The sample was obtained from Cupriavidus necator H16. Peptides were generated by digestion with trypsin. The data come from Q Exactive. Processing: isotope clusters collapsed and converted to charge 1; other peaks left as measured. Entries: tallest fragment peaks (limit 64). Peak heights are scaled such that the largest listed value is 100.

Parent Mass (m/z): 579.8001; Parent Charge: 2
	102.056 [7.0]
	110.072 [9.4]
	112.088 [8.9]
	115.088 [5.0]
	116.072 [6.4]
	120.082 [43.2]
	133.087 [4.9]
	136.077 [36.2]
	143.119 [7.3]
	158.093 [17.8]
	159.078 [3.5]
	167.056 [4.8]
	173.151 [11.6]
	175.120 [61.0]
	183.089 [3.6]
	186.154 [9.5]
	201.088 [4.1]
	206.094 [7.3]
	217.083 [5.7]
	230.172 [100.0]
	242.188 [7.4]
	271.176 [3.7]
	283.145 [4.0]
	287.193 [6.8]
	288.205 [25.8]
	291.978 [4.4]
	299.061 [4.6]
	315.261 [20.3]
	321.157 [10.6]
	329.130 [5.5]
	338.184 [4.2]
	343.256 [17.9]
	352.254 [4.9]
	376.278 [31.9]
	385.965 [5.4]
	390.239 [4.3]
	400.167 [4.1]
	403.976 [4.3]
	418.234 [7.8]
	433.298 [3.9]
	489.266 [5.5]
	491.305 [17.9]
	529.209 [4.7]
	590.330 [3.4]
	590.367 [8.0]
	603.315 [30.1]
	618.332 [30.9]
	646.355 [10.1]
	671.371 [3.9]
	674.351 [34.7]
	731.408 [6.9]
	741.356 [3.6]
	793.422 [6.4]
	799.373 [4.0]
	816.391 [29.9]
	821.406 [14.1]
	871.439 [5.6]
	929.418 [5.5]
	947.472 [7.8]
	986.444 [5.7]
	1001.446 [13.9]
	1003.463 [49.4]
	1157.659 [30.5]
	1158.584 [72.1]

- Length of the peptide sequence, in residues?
  8 residues long.

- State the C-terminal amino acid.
  R (arginine).

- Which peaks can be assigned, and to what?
  112.09 (Imm-R-NH3), 120.08 (Imm-F), 136.08 (Imm-Y), 158.09 (y1-NH3), 175.12 (y1), 230.17 (cleaved tag), 287.19 (b1), 321.16 (y2-NH3), 338.18 (y2), 390.24 (a2), 418.23 (b2), 489.27 (b3), 603.32 (b4), 646.36 (a5), 674.35 (b5)

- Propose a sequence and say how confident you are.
  #1 (tmt)-GMANAFYR (0.99)

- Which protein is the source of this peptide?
  AMP nucleosidase (amn, Q0K548), residues 449 to 456.

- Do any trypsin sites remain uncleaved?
  None present.